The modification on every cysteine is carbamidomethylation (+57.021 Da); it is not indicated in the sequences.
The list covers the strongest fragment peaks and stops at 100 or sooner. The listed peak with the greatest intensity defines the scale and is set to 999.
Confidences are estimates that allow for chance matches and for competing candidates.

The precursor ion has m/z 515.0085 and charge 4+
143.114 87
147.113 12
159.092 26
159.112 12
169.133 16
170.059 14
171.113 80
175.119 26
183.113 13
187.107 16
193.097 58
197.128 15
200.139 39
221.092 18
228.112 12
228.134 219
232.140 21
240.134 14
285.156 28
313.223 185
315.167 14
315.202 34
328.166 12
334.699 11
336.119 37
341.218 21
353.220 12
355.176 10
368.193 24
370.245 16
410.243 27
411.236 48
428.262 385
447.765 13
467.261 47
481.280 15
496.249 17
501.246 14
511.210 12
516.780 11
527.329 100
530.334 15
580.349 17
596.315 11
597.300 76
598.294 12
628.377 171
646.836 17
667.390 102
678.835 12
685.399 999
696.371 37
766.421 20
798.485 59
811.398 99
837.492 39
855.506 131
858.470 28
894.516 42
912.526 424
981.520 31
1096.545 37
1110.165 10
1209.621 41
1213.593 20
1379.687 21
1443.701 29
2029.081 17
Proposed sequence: WSVQISM[+15.9949]LDSQGKEHPAK, fairly confident
Mods: oxidation on M7 | Formula: C89H141N25O29S | Precursor mass error: +0.1 ppm | Share of listed intensity explained: 10% | Source protein: TATA-binding protein-associated factor (TAF14, A0A1D8PH31) | Position in protein: 31-48 | Organism: Candida albicans | Neutral mass: 2056.005 Da | Residues the ladder does not order: W1-Q4, S10-Q11, G12-H15, P16-A17
Matched peaks:
y1	147.113
imm. W	159.092
y2-H2O	200.139
y3	315.202
b3-H2O	355.176
b4	501.246
b5-H2O	596.315
b5-NH3	597.300
y12-CH4SO 2+	646.836
y12 2+	678.835
y7	766.421
y9	981.520
y10	1096.545
y11	1209.621
y13-CH4SO	1379.687
y13	1443.701

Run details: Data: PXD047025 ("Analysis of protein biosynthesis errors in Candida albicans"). The sample comes from Candida albicans. The sample: strain: T0; genotype: wild type; material: cells; medium: YPD; time: exponential phase (OD 1.0-1.5). The proteins were cleaved with trypsin. Instrument used: Q Exactive.